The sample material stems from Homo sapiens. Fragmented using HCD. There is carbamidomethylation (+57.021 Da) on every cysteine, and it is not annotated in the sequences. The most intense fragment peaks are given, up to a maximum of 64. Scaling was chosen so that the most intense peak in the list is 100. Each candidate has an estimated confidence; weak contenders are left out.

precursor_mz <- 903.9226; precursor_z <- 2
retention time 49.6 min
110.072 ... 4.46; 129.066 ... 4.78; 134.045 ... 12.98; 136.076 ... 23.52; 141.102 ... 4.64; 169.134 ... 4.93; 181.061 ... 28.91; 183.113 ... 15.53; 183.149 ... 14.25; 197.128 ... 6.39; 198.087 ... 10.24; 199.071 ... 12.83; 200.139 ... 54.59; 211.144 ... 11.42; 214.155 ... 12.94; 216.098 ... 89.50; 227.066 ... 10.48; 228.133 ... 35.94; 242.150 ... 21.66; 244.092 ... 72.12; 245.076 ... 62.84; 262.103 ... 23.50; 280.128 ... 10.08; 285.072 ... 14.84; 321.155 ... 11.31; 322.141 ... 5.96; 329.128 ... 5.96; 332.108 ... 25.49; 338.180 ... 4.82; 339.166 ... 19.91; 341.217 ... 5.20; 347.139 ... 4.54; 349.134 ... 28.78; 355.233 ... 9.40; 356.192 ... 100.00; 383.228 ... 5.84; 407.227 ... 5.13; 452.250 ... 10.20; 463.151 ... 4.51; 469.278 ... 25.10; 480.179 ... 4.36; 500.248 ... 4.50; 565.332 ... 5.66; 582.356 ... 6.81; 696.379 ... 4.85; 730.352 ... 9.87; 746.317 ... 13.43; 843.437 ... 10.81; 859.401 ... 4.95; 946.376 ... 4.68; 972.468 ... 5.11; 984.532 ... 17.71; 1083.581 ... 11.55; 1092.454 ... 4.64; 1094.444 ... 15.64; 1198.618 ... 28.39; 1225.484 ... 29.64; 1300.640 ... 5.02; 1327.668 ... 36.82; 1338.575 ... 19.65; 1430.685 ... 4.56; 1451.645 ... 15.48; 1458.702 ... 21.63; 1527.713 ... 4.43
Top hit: NLQLLMDRVDEMSQD - firm, 99%
Modifications: none | Theoretical neutral mass: 1805.8288 Da | Mass error: +1.0 ppm | Backbone bonds with an ion: 12 of 14 | From protein: Eukaryotic translation initiation factor 3 subunit H (EIF3H, O15372) | Measured neutral mass: 1805.831 Da | Stretches of unproven order: N1-L2, D7-R8
Fragment matches:
110.072 ... 4.46 unknown; 129.066 ... 4.78 unknown; 134.045 ... 12.98 y1; 136.076 ... 23.52 unknown; 141.102 ... 4.64 unknown; 169.134 ... 4.93 unknown; 181.061 ... 28.91 unknown; 183.113 ... 15.53 unknown; 183.149 ... 14.25 unknown; 197.128 ... 6.39 unknown; 198.087 ... 10.24 internal SQ-H2O; 199.071 ... 12.83 unknown; 200.139 ... 54.59 a2; 211.144 ... 11.42 unknown; 214.155 ... 12.94 internal LQ-CO; 216.098 ... 89.50 internal SQ; 227.066 ... 10.48 unknown; 228.133 ... 35.94 b2; 242.150 ... 21.66 internal LQ; 244.092 ... 72.12 y2-H2O; 245.076 ... 62.84 y2-NH3; 262.103 ... 23.50 y2; 280.128 ... 10.08 unknown; 285.072 ... 14.84 unknown; 321.155 ... 11.31 unknown; 322.141 ... 5.96 unknown; 329.128 ... 5.96 internal MSQ-H2O; 332.108 ... 25.49 y3-NH3; 338.180 ... 4.82 b3-H2O; 339.166 ... 19.91 b3-NH3; 341.217 ... 5.20 unknown; 347.139 ... 4.54 internal MSQ; 349.134 ... 28.78 y3; 355.233 ... 9.40 internal LQL; 356.192 ... 100.00 b3; 383.228 ... 5.84 unknown; 407.227 ... 5.13 unknown; 452.250 ... 10.20 b4-NH3; 463.151 ... 4.51 y4-NH3; 469.278 ... 25.10 b4; 480.179 ... 4.36 y4; 500.248 ... 4.50 internal RVDE; 565.332 ... 5.66 b5-NH3; 582.356 ... 6.81 b5; 696.379 ... 4.85 b6-NH3; 730.352 ... 9.87 unknown; 746.317 ... 13.43 unknown; 843.437 ... 10.81 unknown; 859.401 ... 4.95 unknown; 946.376 ... 4.68 unknown; 972.468 ... 5.11 unknown; 984.532 ... 17.71 b8; 1083.581 ... 11.55 b9; 1092.454 ... 4.64 unknown; 1094.444 ... 15.64 y9; 1198.618 ... 28.39 b10; 1225.484 ... 29.64 y10; 1300.640 ... 5.02 unknown; 1327.668 ... 36.82 b11; 1338.575 ... 19.65 y11; 1430.685 ... 4.56 unknown; 1451.645 ... 15.48 y12; 1458.702 ... 21.63 b12; 1527.713 ... 4.43 b13-H2O